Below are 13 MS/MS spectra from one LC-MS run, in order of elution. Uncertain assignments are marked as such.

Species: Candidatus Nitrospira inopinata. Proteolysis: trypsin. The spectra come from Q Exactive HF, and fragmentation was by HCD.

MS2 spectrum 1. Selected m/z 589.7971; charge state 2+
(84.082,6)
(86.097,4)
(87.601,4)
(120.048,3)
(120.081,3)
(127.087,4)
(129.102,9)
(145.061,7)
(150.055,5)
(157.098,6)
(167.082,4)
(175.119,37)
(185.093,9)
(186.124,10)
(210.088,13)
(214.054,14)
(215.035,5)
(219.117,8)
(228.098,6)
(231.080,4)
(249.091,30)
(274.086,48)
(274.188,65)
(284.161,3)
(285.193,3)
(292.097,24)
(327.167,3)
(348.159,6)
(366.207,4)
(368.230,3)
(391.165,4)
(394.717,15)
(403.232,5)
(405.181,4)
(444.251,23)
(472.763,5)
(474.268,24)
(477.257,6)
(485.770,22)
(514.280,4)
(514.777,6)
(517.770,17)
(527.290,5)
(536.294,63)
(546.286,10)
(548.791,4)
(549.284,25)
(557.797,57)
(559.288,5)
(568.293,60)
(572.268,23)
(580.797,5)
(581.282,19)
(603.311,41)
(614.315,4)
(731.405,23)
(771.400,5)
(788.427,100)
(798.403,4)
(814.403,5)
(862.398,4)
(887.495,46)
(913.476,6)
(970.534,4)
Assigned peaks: 788.427 y(7)+; 274.188 y(2)+; 557.797 parent-CH4SO++; 274.086 b(2)-H2O+; 887.495 y(8)+; 603.311 y(5)+; 175.119 y(1)+; 474.268 y(4)+; 292.097 b(2)+; 731.405 y(6)+; 444.251 y(8)++; 485.770 y(9)-CH4SO++; 581.282 parent-NH3++; 517.770 y(9)++; 394.717 y(7)++; 186.124 internal GK; 129.102 internal VG-CO; 145.061 b(1)+; 84.082 K-NH3 immonium; 157.098 internal VG; 228.098 b(2)-CH4SO+; 771.400 y(7)-NH3+; 403.232 y(3)+; 391.165 b(3)+; 366.207 y(6)++; 970.534 y(9)-CH4SO+; 327.167 b(3)-CH4SO+; 285.193 internal VGK
Possible sequences:
- [+43.0058]-TM[+15.9949]VGKEAEVR: 90%
Mods: carbamylation on the N-terminus and oxidation on M2 | Calculated monoisotopic mass: 1177.5761 Da | Cleavages seen: 9 of 9 | From protein: Protease Do (degP, A0A0S4KWP4) | Protein positions: 360-369 | Observed mass: 1177.580 Da | Order not shown by the fragments: none

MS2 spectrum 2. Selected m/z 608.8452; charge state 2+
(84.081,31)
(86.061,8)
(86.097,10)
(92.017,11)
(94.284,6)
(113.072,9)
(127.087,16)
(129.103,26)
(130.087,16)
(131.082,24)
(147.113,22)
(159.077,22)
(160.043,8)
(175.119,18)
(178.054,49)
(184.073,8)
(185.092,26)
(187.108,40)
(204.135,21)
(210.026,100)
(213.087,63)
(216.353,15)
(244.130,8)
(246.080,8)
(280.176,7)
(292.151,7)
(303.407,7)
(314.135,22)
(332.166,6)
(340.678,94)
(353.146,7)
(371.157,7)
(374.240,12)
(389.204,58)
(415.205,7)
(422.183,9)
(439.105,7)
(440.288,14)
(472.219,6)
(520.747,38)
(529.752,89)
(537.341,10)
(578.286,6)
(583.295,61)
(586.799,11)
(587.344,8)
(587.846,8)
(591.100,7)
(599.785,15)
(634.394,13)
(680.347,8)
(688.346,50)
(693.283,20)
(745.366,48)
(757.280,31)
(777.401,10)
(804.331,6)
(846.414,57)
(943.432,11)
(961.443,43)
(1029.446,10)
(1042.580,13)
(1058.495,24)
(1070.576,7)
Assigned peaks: 340.678 b(6)++; 583.295 b(5)+; 389.204 b(7)++; 84.081 K-NH3 immonium; 129.103 y(1)-H2O+; 147.113 y(1)+; 130.087 y(1)-NH3+; 440.288 y(4)+; 634.394 y(6)+; 1042.580 a(10)+; 777.401 b(7)+; 537.341 y(5)+; 680.347 b(6)+; 292.151 b(5)++; 1070.576 b(10)+; 415.205 b(3)+; 332.166 b(6)-NH3++
Possible sequences:
- [+43.0058]-TNRPAPPPPVK: 40%
Observed mass: 1215.676 Da

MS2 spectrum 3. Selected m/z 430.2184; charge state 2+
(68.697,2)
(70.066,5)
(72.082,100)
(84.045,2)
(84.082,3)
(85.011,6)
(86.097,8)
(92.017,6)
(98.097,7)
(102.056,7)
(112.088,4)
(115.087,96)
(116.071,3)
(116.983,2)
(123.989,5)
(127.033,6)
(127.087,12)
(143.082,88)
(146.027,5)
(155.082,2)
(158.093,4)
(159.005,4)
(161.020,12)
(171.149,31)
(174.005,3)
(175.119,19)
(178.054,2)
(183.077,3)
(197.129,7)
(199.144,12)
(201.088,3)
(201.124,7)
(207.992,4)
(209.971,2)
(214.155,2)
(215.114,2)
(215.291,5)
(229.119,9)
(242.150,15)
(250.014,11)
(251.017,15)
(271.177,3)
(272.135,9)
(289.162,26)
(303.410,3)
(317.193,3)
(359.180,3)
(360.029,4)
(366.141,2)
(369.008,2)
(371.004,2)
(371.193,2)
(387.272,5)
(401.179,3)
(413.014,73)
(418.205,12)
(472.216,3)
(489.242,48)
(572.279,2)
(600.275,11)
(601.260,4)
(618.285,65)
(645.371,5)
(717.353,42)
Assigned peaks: 72.082 V immonium; 115.087 a(1)+; 143.082 b(1)+; 618.285 y(5)+; 489.242 y(4)+; 717.353 y(6)+; 289.162 y(2)+; 175.119 y(1)+; 242.150 b(2)+; 418.205 y(3)+; 600.275 y(5)-H2O+; 229.119 internal VE; 272.135 y(2)-NH3+; 102.056 E immonium; 201.124 internal VE-CO; 158.093 y(1)-NH3+; 112.088 R-NH3 immonium; 601.260 y(5)-NH3+; 401.179 y(3)-NH3+; 359.180 y(6)++; 472.216 y(4)-NH3+; 201.088 internal EA; 183.077 internal EA-H2O; 371.193 b(3)+; 214.155 a(2)+; 84.045 E-H2O immonium
Possible sequences:
- [+43.0058]-VVEAENR: 85%
Mods: carbamylation on the N-terminus | Calculated monoisotopic mass: 858.4195 Da | Cleavages seen: 6 of 6 | From protein: Putative Efflux transporter, membrane fusion protein (NITINOP_0488, A0A0S4KQK5) | Protein positions: 180-186 | Observed mass: 858.422 Da | Order not shown by the fragments: none

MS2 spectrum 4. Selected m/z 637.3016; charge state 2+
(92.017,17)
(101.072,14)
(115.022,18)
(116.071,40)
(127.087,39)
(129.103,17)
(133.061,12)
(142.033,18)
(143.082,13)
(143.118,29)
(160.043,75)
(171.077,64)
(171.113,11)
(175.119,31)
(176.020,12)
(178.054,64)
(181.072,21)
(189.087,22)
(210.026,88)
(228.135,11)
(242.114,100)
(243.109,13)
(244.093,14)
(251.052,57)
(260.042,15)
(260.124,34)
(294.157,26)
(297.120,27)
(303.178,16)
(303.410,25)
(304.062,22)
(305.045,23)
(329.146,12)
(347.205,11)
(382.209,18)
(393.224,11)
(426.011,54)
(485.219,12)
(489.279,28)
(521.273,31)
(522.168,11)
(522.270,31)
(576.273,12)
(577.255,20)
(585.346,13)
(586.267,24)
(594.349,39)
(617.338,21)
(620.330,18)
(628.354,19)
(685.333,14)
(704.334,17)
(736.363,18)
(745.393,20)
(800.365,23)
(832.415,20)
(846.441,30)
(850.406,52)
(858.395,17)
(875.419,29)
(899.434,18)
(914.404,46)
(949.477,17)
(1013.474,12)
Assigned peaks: 242.114 b(3)-H2O+; 171.077 b(2)-H2O+; 850.406 y(7)-CH4SO+; 914.404 y(7)+; 260.124 b(3)+; 175.119 y(1)+; 522.270 y(4)-CH4SO+; 586.267 y(4)+; 800.365 y(6)+; 189.087 b(2)+; 736.363 y(6)-CH4SO+; 949.477 y(8)-CH4SO+; 685.333 y(5)+; 329.146 internal VND; 485.219 y(3)+; 1013.474 y(8)+
Possible sequences:
- STAVNDVTYM[+15.9949]R as its M+1 isotope: 99%
Mods: oxidation on M10 | Calculated monoisotopic mass: 1271.5816 Da | Cleavages seen: 8 of 10 | From protein: Ammonia monooxygenase, subunit B (amoB, A0A0S4KWM9) | Protein positions: 59-69 | Observed mass: 1272.589 Da (M+1 peak) | Order not shown by the fragments: S1-T2, Y9-M10

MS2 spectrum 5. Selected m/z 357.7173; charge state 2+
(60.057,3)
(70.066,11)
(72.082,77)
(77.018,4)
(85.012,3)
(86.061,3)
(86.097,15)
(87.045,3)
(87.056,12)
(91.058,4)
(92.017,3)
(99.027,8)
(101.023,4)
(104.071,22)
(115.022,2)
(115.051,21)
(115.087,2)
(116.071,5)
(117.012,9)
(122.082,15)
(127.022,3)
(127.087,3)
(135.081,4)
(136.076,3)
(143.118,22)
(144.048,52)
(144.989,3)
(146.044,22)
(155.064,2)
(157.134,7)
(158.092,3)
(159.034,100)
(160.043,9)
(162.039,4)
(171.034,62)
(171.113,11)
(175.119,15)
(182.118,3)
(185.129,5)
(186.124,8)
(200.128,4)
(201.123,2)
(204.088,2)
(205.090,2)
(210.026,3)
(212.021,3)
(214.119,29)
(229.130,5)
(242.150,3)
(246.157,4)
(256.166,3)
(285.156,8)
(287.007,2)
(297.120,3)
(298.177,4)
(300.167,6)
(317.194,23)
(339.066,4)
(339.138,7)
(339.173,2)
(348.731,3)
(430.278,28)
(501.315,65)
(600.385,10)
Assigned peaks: 72.082 V immonium; 501.315 y(5)+; 214.119 b(2)+; 430.278 y(4)+; 317.194 y(3)+; 143.118 internal VA-CO; 115.051 b(1)+; 175.119 y(1)+; 86.097 L/I immonium; 87.056 a(1)+; 171.113 internal VA; 600.385 y(6)+; 285.156 b(3)+; 186.124 a(2)+; 157.134 internal AI-CO; 300.167 y(3)-NH3+; 229.130 y(2)-NH3+; 185.129 internal AI; 246.157 y(2)+; 158.092 y(1)-NH3+; 256.166 internal AIA
Possible sequences:
- [+43.0058]-AVAIAAR: 85%
Mods: carbamylation on the N-terminus | Calculated monoisotopic mass: 713.4184 Da | Cleavages seen: 6 of 6 | Observed mass: 713.420 Da | Order not shown by the fragments: none

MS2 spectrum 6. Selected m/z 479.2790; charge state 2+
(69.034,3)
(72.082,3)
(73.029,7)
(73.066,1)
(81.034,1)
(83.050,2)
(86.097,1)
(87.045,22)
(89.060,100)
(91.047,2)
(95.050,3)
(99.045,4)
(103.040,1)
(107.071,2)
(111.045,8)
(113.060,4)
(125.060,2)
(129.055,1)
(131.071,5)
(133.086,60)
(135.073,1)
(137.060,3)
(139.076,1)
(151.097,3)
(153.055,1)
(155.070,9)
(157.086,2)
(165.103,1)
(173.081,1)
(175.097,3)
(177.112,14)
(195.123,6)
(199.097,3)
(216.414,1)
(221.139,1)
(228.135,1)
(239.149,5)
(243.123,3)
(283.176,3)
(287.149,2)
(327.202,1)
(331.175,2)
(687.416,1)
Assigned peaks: -
Possible sequences: unknown
Observed mass: 956.543 Da

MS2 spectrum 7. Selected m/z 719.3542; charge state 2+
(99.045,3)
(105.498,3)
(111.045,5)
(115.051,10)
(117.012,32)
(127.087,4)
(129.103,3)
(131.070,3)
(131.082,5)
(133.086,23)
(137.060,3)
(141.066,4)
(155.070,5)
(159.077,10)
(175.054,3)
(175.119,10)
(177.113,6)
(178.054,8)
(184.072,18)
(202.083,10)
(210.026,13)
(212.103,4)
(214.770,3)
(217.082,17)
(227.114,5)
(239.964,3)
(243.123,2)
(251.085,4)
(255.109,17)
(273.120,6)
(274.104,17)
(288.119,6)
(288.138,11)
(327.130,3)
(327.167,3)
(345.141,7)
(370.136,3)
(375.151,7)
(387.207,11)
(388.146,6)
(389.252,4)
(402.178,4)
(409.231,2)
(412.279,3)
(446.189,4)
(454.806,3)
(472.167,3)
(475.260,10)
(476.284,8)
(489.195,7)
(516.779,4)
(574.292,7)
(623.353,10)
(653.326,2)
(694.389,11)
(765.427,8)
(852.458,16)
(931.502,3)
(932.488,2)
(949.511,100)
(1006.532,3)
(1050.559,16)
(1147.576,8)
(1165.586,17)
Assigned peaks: 949.511 y(9)+; 184.072 b(2)-H2O+; 1165.586 y(11)+; 217.082 internal DT; 274.104 internal SAD; 255.109 b(3)-H2O+; 852.458 y(8)+; 1050.559 y(10)+; 694.389 y(6)+; 159.077 internal SA; 475.260 y(9)++; 202.083 b(2)+; 623.353 y(5)+; 115.051 b(1)+; 175.119 y(1)+; 476.284 y(4)+; 1147.576 y(11)-H2O+; 765.427 y(7)+; 375.151 internal SADT; 489.195 b(5)+; 574.292 y(11)-H2O++; 388.146 b(4)+; 273.120 b(3)+; 288.119 internal ADT; 131.082 internal SA-CO; 516.779 y(10)-H2O++; 141.066 internal SA-H2O; 389.252 y(3)+; 327.167 internal PSAA; 931.502 y(9)-H2O+; 370.136 b(4)-H2O+; 932.488 y(9)-NH3+; 653.326 y(13)-H2O++
Possible sequences:
- [+43.0058]-ASADTPSAAFSTLR: 85%
Mods: carbamylation on the N-terminus | Calculated monoisotopic mass: 1436.6896 Da | Cleavages seen: 12 of 13 | From protein: Uncharacterized protein (NITINOP_2019, A0A0S4KT89) | Protein positions: 71-84 | Observed mass: 1436.694 Da | Order not shown by the fragments: T12-L13

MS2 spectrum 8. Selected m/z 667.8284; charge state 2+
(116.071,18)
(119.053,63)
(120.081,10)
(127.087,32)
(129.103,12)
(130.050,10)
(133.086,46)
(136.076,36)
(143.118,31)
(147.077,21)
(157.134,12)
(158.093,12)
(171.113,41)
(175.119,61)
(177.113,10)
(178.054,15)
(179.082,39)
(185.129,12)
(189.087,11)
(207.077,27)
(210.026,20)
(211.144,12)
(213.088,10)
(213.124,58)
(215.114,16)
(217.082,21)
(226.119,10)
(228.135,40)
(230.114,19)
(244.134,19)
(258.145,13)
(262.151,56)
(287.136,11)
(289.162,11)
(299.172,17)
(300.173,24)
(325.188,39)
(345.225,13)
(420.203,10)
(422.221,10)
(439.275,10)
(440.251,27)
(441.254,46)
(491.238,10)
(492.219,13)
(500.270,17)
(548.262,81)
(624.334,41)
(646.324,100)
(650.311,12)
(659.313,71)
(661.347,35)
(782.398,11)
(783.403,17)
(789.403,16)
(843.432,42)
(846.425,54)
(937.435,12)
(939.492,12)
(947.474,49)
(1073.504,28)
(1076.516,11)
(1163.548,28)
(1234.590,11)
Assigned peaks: 548.262 y(5)+; 175.119 y(1)+; 846.425 y(8)+; 947.474 y(9)+; 171.113 b(2)+; 661.347 y(6)+; 143.118 a(2)+; 1163.548 y(11)+; 299.172 internal GQI; 789.403 y(7)+; 258.145 b(3)+; 158.093 y(1)-NH3+; 1076.516 y(10)+; 287.136 internal TGQ; 289.162 y(2)+; 1234.590 y(12)+; 420.203 y(3)+; 491.238 y(4)+
Possible sequences:
- VASETGQIGAMNR as its M+1 isotope: 90%
Mods: none | Calculated monoisotopic mass: 1332.6456 Da | Cleavages seen: 12 of 12 | From protein: Uncharacterized protein (NITINOP_1433, A0A0S4KT95) | Protein positions: 26-38 | Observed mass: 1333.642 Da (M+1 peak) | Order not shown by the fragments: none

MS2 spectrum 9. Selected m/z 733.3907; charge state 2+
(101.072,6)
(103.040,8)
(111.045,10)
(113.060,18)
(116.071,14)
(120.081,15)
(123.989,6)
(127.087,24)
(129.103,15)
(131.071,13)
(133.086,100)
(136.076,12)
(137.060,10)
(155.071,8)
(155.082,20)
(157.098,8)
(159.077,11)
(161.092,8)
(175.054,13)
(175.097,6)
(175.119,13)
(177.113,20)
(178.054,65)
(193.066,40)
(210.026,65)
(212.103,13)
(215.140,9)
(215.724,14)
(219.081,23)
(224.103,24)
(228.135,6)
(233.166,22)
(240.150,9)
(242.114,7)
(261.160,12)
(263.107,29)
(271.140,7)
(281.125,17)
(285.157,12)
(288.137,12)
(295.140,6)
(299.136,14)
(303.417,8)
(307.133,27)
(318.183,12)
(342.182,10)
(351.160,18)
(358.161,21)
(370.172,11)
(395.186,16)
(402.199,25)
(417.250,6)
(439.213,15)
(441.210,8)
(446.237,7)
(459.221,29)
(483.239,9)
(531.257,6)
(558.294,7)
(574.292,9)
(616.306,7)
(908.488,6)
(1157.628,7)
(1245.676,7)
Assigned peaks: 459.221 y(6)+; 402.199 y(5)+; 233.166 a(2)+; 120.081 F immonium; 318.183 b(3)+; 261.160 b(2)+; 136.076 Y immonium; 161.092 y(2)+; 441.210 y(6)-H2O+; 558.294 y(7)+; 417.250 b(4)+; 908.488 b(8)+; 101.072 Q immonium
Possible sequences:
- FIGVQTYVVGPGSAA: 95%
Mods: none | Calculated monoisotopic mass: 1464.7613 Da | Cleavages seen: 7 of 14 | From protein: Copper-containing nitrite reductase (nirK, A0A0S4KZR4) | Protein positions: 252-266 | Observed mass: 1464.767 Da | Cleavage: one end was not made by the enzyme | Order not shown by the fragments: F1-I2, Q5-V8, P11-S13

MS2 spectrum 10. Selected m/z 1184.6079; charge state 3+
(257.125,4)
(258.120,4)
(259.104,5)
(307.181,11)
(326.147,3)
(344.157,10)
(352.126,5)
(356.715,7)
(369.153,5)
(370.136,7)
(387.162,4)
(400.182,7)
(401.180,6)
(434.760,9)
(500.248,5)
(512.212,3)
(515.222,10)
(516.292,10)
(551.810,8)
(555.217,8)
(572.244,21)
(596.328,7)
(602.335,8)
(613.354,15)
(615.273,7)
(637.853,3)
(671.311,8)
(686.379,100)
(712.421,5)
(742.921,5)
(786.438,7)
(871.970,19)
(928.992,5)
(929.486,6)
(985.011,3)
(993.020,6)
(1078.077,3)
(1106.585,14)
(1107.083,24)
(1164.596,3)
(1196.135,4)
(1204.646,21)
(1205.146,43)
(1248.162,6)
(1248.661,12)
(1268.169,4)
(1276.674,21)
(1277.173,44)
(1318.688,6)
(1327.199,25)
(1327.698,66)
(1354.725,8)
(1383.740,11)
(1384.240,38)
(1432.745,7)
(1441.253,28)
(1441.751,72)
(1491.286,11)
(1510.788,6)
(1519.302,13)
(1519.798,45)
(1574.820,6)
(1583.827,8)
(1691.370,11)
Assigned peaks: 686.379 y(13)++; 1441.751 y(29)++ isotope; 1327.698 y(27)++ isotope; 1519.798 y(31)++ isotope; 1277.173 y(26)++ isotope; 1205.146 y(24)++ isotope; 1441.253 y(29)++; 1327.199 y(27)++; 1107.083 y(22)++ isotope; 1276.674 y(26)++; 572.244 b(5)+; 1204.646 y(24)++; 871.970 y(17)++; 613.354 y(5)+; 1106.585 y(22)++; 1519.302 y(31)++; 1248.661 y(25)++ isotope; 1383.740 y(28)++; 307.181 y(5)++; 515.222 b(4)+; 344.157 internal SQQ; 434.760 y(8)++; 1354.725 y(13)-NH3+; 555.217 b(5)-NH3+; 602.335 y(11)++; 551.810 y(10)++; 671.311 b(6)+; 786.438 y(15)++; 370.136 b(3)-NH3+; 596.328 y(5)-NH3+; 356.715 y(6)++; 1432.745 y(29)-NH3++; 400.182 internal QGVD; 929.486 y(18)++ isotope; 1248.162 y(25)++; 1574.820 y(32)-NH3++; 1318.688 y(27)-NH3++; 993.020 y(19)++; 1510.788 y(31)-NH3++; 401.180 internal SQQG; 712.421 y(6)+; 369.153 b(3)-H2O+; 259.104 b(2)+; 742.921 y(14)++; 928.992 y(18)++; 387.162 b(3)+; 1268.169 y(26)-NH3++; 257.125 internal QQ; 1196.135 y(24)-NH3++; 1078.077 y(21)++; 326.147 internal SQQ-H2O; 637.853 y(12)++
Possible sequences:
- [+43.0058]-QSQQGVDITGSPVGGIQNGNSIPATAYGVVPANRR: 90%
Mods: carbamylation on the N-terminus | Calculated monoisotopic mass: 3550.7877 Da | Cleavages seen: 24 of 34 | From protein: Putative Iron(III) dicitrate transport protein FecA (NITINOP_1884, A0A0S4KUJ1) | Protein positions: 351-385 | Observed mass: 3550.802 Da | Order not shown by the fragments: Q1-S2, P12-V13, G15-I16, G19-N20, A26-Y27, G28-V29, P31-R35

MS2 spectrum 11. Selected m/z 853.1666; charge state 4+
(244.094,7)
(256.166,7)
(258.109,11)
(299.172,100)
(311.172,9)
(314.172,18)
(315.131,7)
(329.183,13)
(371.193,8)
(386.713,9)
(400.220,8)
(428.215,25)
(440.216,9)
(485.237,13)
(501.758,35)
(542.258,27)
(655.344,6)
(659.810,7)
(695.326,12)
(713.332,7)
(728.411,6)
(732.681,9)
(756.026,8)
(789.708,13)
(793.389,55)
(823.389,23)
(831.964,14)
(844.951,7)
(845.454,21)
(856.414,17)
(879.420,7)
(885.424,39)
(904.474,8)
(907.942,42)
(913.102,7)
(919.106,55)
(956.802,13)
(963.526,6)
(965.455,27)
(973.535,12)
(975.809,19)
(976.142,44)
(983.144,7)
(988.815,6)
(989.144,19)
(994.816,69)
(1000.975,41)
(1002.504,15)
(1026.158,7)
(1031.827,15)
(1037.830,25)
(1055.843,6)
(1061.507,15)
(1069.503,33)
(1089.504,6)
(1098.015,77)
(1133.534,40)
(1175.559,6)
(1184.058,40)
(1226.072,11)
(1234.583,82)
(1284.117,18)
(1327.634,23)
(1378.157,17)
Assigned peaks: 299.172 b(3)+; 1234.583 y(24)++; 1098.015 y(21)++; 994.816 y(30)+++; 919.106 y(27)+++; 793.389 y(15)++; 976.142 y(29)+++ isotope; 907.942 y(17)++; 1000.975 y(19)++; 1133.534 y(22)++; 1184.058 y(23)++; 885.424 y(26)+++; 501.758 y(9)++; 1069.503 y(20)++; 965.455 y(18)++; 542.258 b(6)+; 428.215 b(4)+; 1037.830 y(31)+++; 823.389 y(24)+++; 1327.634 y(26)++; 975.809 y(29)+++; 1284.117 y(25)++; 314.172 y(5)-NH3++; 856.414 y(25)+++; 1378.157 y(27)++; 1061.507 y(32)+++; 1002.504 y(9)+; 485.237 b(5)+; 956.802 y(28)+++; 329.183 internal GGLT; 789.708 y(23)+++; 695.326 y(13)++; 1226.072 y(24)-NH3++; 258.109 internal AEG; 386.713 y(7)++; 756.026 y(22)+++; 371.193 internal LAEG; 400.220 a(4)+; 315.131 internal AEGG; 713.332 y(20)+++; 659.810 y(12)++; 244.094 internal EGG; 1089.504 y(21)-NH3++; 655.344 b(7)+
Possible sequences:
- [+43.0058]-ALAEGGLTSVTTAGHADTQPVASNDTEAGRAQNR: 80%
Observed mass: 3408.637 Da

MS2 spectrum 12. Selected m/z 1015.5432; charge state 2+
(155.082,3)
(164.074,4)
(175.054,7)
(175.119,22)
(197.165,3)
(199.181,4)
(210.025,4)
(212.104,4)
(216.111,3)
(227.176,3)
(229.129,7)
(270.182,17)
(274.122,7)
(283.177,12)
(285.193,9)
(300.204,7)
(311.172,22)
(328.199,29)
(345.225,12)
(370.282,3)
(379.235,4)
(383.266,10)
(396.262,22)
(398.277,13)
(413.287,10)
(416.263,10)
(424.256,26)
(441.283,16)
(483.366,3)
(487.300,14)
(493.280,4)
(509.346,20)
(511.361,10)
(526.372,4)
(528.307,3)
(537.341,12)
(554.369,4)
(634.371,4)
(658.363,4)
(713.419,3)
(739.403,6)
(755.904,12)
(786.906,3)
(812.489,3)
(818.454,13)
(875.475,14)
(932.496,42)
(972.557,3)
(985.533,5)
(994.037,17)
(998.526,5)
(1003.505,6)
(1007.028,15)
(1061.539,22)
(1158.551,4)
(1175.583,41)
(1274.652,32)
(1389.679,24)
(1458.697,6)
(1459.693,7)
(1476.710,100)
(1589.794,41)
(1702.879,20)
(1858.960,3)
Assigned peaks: 1476.710 y(15)+; 932.496 y(10)+; 1175.583 y(12)+; 1589.794 y(16)+; 1274.652 y(13)+; 328.199 b(3)+; 424.256 b(4)-NH3+; 1389.679 y(14)+; 175.119 y(1)+; 311.172 b(3)-NH3+; 1061.539 y(11)+; 1702.879 y(17)+; 270.182 internal GVL; 441.283 b(4)+; 1007.028 parent-NH3++; 875.475 y(9)+; 487.300 y(5)+; 818.454 y(8)+; 345.225 y(3)+; 537.341 b(5)-NH3+; 383.266 internal GVLI; 416.263 y(4)+; 413.287 a(4)+; 1459.693 y(15)-NH3+; 300.204 a(3)+; 229.129 b(2)+; 739.403 b(7)-NH3+; 1458.697 y(15)-H2O+; 1158.551 y(12)-NH3+; 199.181 internal LI-CO; 212.104 b(2)-NH3+; 554.369 b(5)+; 526.372 a(5)+; 634.371 y(6)+; 1858.960 y(19)+; 227.176 internal LI; 155.082 internal GP
Possible sequences:
- K[+43.0058]GVLISDVNEGGPSFAAGIR: 75%
- [+43.0058]-KGVLISDVNEGGPSFAAGIR: 10%
From protein: Protease Do (degP, A0A0S4KWP4) | Protein positions: 315-334 | Observed mass: 2029.072 Da

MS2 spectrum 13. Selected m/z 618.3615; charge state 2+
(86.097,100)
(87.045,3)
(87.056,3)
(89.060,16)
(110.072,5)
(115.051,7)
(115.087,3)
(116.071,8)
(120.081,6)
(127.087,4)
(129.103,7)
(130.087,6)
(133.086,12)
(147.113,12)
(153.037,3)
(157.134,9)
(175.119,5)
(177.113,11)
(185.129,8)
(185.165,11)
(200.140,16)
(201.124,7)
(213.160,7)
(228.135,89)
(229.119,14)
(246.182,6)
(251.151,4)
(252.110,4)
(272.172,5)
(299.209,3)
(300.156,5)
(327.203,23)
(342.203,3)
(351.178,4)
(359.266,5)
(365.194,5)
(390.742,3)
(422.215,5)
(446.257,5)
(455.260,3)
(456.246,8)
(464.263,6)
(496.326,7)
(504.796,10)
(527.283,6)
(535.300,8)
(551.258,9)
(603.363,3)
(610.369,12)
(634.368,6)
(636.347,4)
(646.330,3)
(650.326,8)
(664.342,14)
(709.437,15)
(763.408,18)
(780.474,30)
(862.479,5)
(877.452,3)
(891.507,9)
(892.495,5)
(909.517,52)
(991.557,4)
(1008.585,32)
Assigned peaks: 86.097 L/I immonium; 228.135 b(2)+; 909.517 y(8)+; 1008.585 y(9)+; 780.474 y(7)+; 327.203 b(3)+; 200.140 a(2)+; 709.437 y(6)+; 229.119 internal VE; 610.369 y(5)+; 147.113 y(1)+; 185.165 internal IV-CO; 504.796 y(9)++; 891.507 y(8)-H2O+; 456.246 b(4)+; 201.124 internal VE-CO; 496.326 y(4)+; 115.051 b(1)+; 129.103 y(1)-H2O+; 213.160 internal IV; 464.263 internal VNHI; 246.182 y(2)+; 527.283 b(5)+; 130.087 y(1)-NH3+; 365.194 internal NHI; 892.495 y(8)-NH3+; 300.156 internal VEA; 446.257 y(8)-H2O++; 422.215 internal AVNH; 359.266 y(3)+; 110.072 H immonium; 252.110 internal NH; 351.178 internal VNH; 991.557 y(9)-NH3+; 251.151 internal HI; 299.209 a(3)+; 342.203 internal IVE; 87.056 a(1)+; 455.260 y(8)++; 877.452 b(8)+; 390.742 y(7)++
Possible sequences:
- [+43.0058]-AIVEAVNHIVK: 85%
Mods: carbamylation on the N-terminus | Calculated monoisotopic mass: 1234.7034 Da | Cleavages seen: 10 of 10 | From protein: Transketolase (tktA, A0A0S4KS21) | Protein positions: 611-621 | Observed mass: 1234.708 Da | Order not shown by the fragments: none